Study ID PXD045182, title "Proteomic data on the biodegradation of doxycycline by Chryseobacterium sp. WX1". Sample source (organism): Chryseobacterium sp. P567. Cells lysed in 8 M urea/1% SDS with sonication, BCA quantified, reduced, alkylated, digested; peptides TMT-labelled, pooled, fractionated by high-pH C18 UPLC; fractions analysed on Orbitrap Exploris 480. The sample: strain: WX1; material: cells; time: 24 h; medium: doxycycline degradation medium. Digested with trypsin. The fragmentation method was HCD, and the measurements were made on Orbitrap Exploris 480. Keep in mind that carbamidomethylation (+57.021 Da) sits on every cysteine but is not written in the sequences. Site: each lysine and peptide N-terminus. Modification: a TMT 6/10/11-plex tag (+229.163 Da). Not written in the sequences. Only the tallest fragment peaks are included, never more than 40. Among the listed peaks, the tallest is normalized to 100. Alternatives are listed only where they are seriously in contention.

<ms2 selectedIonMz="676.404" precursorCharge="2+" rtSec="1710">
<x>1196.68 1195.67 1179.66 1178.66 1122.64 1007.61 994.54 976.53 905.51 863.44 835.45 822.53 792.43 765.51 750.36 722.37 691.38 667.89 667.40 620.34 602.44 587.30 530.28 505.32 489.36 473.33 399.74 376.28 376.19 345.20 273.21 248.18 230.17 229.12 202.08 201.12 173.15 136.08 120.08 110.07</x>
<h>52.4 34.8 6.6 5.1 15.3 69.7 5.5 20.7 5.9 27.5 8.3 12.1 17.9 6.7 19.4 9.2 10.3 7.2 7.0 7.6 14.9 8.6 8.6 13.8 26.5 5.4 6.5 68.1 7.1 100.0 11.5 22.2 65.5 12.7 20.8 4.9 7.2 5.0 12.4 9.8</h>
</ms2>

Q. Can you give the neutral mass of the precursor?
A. 1350.793 Da. Working: subtract the proton mass 1.00728 from the m/z, then multiply by 2.

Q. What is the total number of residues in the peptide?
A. 8 residues long.

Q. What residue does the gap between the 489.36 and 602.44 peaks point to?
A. Observed difference: 113.08. Matching residue: leucine or isoleucine (L/I). Residue mass: 113.08.

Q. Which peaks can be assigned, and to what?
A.
376.28,y1
489.36,y2
602.44,y3
765.51,y4
822.53,y5
1007.61,y7
345.20,b1
530.28,b3
587.30,b4
750.36,b5
863.44,b6
976.53,b7
722.37,a5
835.45,a6
667.40,precursor-H2O++
667.89,precursor-NH3++
136.08,imm(Y)
230.17,intact tag

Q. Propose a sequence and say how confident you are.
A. DGQGYLIK
P(correct): 99%
Not ruled out: n/a

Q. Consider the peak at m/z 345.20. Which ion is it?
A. Ion: b1. m/z: 345.20. Corresponds to the first residue (D), charge 1+.